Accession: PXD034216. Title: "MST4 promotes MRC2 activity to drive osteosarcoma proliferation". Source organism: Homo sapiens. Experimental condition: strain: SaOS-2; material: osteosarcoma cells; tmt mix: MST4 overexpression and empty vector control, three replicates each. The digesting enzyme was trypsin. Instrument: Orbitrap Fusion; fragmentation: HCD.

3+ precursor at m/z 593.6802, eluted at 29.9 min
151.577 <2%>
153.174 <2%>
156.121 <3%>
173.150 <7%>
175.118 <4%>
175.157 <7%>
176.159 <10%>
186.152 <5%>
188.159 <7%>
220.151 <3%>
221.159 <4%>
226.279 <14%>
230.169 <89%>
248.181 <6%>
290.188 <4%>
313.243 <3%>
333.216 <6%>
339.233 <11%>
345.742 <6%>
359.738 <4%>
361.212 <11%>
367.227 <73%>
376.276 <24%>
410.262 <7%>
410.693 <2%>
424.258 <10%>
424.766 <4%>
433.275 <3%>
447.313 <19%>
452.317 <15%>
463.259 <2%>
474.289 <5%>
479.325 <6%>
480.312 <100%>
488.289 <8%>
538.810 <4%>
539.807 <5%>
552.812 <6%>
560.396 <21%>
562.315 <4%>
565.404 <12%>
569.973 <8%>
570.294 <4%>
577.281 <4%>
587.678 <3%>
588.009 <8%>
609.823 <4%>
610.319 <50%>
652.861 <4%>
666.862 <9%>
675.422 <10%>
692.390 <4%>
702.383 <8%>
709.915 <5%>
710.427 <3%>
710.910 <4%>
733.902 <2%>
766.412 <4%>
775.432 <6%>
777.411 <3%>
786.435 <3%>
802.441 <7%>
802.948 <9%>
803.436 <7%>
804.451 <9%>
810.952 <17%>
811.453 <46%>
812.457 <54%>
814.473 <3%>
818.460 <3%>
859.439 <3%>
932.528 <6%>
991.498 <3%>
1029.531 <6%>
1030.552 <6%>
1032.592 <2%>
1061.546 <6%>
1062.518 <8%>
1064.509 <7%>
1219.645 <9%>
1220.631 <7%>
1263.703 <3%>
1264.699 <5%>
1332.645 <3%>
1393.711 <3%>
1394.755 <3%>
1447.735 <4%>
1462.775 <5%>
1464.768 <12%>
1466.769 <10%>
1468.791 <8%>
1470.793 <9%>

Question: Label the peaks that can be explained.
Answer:
| m/z | ion |
|---|---|
| 230.169 | cleaved tag |
| 333.216 | a1 |
| 359.738 | b2²⁺ |
| 361.212 | b1 |
| 376.276 | y1 |
| 424.258 | b3²⁺ |
| 447.313 | y2 |
| 488.289 | b4²⁺ |
| 552.812 | b5²⁺ |
| 560.396 | y3 |
| 587.678 | prec-H2O³⁺ |
| 588.009 | prec-NH3³⁺ |
| 610.319 | b6²⁺ |
| 666.862 | b7²⁺ |
| 675.422 | y4 |
| 702.383 | b8²⁺ |
| 709.915 | y8²⁺ |
| 804.451 | y5 |
| 932.528 | y6 |
| 1219.645 | b6 |

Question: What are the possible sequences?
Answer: {"[TMT6plex]-MK[TMT6plex]EQEDLAK[TMT6plex]": "99%"}